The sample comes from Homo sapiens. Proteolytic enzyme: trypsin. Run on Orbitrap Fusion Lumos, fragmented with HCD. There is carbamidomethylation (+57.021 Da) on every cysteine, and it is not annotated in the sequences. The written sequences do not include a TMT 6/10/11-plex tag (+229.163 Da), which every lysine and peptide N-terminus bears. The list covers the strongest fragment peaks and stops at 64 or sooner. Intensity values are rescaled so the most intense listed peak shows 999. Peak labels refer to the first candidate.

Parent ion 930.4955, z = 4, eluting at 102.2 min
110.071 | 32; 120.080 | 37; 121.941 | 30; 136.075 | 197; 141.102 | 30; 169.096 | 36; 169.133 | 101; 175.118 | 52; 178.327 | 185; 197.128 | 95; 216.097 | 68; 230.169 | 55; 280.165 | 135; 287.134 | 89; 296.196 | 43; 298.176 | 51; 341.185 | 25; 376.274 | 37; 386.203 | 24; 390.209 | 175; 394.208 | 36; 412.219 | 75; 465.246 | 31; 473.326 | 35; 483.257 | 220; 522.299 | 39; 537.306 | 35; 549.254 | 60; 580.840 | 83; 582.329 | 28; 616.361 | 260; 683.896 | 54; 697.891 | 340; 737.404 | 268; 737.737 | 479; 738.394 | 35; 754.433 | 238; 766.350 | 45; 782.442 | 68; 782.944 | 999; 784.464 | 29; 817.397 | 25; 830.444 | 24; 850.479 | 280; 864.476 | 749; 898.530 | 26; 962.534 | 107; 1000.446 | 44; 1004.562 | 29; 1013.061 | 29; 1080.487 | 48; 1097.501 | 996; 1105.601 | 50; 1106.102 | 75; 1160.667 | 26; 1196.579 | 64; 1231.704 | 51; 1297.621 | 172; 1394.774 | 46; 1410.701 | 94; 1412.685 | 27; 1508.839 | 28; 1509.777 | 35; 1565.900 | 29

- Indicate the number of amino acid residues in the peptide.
  Its length is 29 residues.

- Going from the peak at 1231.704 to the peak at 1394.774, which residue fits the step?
  Difference 163.070, in line with tyrosine (Y) (residue mass 163.063).

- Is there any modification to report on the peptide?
  No, none.

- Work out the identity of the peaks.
  y1 +R at 175.12; y3 +SQ at 390.21; y6 +FND at 766.35; y8 +AY at 1000.45; y9 +P at 1097.50; y9++ at 549.25; y10 +V at 1196.58; y11 +T at 1297.62; y12 +I at 1410.70; y13 +V at 1509.78; b6 at 1160.67; b6++ at 580.84; b7 +A at 1231.70; b7++ at 616.36; b8 +Y at 1394.77; b8++ at 697.89; b9++ +L at 754.43; b10++ +G at 782.94; b11++ +Y at 864.48; b13++ +PV at 962.53; b14++ +T at 1013.06; b16++ +NA at 1105.60; internal PA-CO at 141.10; internal PA at 169.10; internal PV-CO at 169.13; internal PV at 197.13; internal TN at 216.10; internal PVT-H2O at 280.17; internal TNA at 287.13; internal PVT at 298.18; internal VTNA at 386.20; internal PVTN at 412.22; internal PVTNA at 483.26; F immonium at 120.08; Y immonium at 136.08; tag ion at 230.17; b16++ isotope at 1106.10

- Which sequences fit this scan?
  MKEIAEAYLGYPVTNAVITVPAYFNDSQR
Certainty: 99%